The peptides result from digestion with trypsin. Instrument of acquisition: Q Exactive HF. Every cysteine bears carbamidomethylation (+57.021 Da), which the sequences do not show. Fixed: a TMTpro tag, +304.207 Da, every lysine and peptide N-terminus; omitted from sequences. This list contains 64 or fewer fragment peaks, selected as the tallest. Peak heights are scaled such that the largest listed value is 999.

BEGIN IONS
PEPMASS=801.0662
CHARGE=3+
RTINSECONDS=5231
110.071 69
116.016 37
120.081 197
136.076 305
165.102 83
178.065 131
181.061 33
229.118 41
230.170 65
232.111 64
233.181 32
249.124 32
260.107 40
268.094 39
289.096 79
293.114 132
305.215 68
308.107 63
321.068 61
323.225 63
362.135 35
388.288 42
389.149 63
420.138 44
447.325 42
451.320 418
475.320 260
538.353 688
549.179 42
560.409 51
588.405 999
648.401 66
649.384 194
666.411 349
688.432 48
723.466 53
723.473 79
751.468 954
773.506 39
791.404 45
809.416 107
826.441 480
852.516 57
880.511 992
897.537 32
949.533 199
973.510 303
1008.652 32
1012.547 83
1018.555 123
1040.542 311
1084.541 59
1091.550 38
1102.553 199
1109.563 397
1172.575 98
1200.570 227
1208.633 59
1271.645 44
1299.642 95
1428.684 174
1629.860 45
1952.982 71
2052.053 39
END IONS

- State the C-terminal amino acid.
  Lysine, written K.

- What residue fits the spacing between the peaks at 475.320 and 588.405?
  The match is leucine or isoleucine (L/I): gap 113.085, residue mass 113.084.

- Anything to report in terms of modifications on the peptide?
  None.

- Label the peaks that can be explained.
  588.405 = b3, 880.511 = b5, 751.468 = b4, 538.353 = y2, 826.441 = y4, 451.320 = y1, 666.411 = y3, 1040.542 = b6, 136.076 = immonium Y, 973.510 = y5, 475.320 = b2, 1200.570 = b7, 1102.553 = y6, 120.081 = immonium F, 649.384 = y3-NH3, 1428.684 = b9, 293.114 = internal YE, 809.416 = y4-NH3, 1172.575 = a7, 1299.642 = b8, 1012.547 = a6, 723.473 = a4, 289.096 = internal CQ, 305.215 = cleaved tag, 648.401 = y3-H2O, 232.111 = internal CV-CO, 308.107 = internal FC, 389.149 = internal CVE, 321.068 = internal CC, 1084.541 = y6-H2O, 852.516 = a5, 560.409 = a3, 1271.645 = a8, 420.138 = internal CCV, 549.179 = internal ECCV, 447.325 = a2, 229.118 = internal VE, 260.107 = internal CV

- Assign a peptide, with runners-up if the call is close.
  GLLYECCVEFCQSK
How sure: 99%
Alternative assignments: none

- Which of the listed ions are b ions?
  b2, b3, b4, b5, b6, b7, b8 and b9.

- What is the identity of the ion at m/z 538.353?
  m/z 538.353 is assigned as y2, that is, the last 2 residues (SK), charge 1+.